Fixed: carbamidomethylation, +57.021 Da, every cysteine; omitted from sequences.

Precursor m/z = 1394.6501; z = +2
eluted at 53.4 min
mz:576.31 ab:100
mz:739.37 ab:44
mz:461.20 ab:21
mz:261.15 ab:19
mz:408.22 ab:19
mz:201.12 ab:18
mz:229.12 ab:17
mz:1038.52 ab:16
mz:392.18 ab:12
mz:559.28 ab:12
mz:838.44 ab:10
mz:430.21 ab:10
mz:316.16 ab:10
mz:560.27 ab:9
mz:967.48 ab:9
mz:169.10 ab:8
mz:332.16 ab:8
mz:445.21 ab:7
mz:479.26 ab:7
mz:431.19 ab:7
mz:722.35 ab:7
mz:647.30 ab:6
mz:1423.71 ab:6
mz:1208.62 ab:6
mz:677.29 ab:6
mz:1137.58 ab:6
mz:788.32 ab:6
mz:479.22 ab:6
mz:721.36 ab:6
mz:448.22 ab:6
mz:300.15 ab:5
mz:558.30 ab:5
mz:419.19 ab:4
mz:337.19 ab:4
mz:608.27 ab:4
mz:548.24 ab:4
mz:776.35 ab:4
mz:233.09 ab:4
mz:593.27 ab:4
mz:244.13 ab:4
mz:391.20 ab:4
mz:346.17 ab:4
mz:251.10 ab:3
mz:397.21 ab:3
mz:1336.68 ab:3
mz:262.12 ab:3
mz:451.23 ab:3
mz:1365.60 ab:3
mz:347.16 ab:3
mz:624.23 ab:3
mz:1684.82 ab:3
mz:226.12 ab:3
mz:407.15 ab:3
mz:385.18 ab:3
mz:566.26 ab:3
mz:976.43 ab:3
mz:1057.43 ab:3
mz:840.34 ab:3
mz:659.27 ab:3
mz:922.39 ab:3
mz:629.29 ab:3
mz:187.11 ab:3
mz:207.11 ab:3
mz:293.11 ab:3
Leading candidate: DIYSVSFYENFSQAVAEVYPAFNK
Confidence: high
Mods: none
Monoisotopic mass: 2787.3068 Da
Matched intensity: 79%
Bond coverage: 16 of 23
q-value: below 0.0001
Protein match: HEAT domain containing protein (Fjoh_3489, A5FE65)
Residues: 6-29
Organism: Flavobacterium johnsoniae
Observed mass: 2787.286 Da
Marked peaks: [(169.10, "internal PA"), (187.11, "internal SV"), (201.12, "a2"), (229.12, "b2"), (233.09, "internal YS-18"), (244.13, "y2-17"), (251.10, "internal YS"), (261.15, "y2"), (262.12, "internal NF"), (293.11, "internal YE"), (300.15, "internal VAE"), (316.16, "internal PAF"), (332.16, "internal YPA"), (391.20, "y3-17"), (392.18, "b3"), (407.15, "internal YEN"), (408.22, "y3"), (430.21, "internal PAFN"), (461.20, "b4-18"), (479.22, "b4"), (479.26, "y4"), (559.28, "y5-17"), (560.27, "b5-18"), (576.31, "y5"), (647.30, "b6-18"), (722.35, "y6-17"), (739.37, "y6"), (838.44, "y7"), (967.48, "y8"), (1038.52, "y9"), (1137.58, "y10"), (1208.62, "y11"), (1336.68, "y12"), (1365.60, "b11"), (1423.71, "y13"), (1684.82, "y15")]

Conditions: Sample from Flavobacterium johnsoniae UW101. Experimental condition: strain: UW101; material: soluble fraction; extract: SDS-PAGE gel bands, trypsin digest. The digest was prepared with trypsin. Mass spectrometer used: Orbitrap Fusion Lumos.